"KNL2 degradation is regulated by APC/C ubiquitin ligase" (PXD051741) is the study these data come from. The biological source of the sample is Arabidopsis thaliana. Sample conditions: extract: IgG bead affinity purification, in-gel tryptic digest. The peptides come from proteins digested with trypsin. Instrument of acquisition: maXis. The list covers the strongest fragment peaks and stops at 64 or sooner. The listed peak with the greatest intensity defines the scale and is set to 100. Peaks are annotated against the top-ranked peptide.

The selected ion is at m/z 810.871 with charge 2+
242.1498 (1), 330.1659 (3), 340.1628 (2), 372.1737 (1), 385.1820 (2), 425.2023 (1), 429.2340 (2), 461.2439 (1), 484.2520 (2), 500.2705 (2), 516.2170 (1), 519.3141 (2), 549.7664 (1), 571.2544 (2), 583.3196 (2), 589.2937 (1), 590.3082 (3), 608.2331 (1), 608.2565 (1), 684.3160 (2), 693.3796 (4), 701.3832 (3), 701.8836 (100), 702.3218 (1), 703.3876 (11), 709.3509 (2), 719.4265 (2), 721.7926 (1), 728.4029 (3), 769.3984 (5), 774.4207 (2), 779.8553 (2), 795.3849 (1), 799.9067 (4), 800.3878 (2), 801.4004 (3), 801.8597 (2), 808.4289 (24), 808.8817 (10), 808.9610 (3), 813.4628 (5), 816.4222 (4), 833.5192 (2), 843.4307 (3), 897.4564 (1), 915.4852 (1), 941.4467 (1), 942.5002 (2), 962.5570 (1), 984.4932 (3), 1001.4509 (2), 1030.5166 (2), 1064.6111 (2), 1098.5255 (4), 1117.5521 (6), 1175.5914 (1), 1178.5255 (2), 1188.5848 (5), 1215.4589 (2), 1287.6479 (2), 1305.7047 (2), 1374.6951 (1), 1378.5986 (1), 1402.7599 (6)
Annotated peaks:
y5	590.3082
y6	703.3876
y7	774.4207
y10	1178.5255
y12	1378.5986
b3	372.1737
y9-NH3	1001.4509
b4-H2O	425.2023
parent-H2O^2	801.8597
Call: EIEAC(+57.02)DEAIC(+57.02)AAIR, high, 90%
PTMs: carbamidomethylation on C5 and carbamidomethylation on C10
Theoretical neutral mass: 1619.7283 Da
Share of listed intensity explained: 9%
Bonds covered: 6 of 13
From protein: SWI/SNF complex component SNF12 homolog (At5g14170, Q9FMT4)
Residues: 440-453
Residues the ladder does not order: E1-I2, C5-E7, C10-R14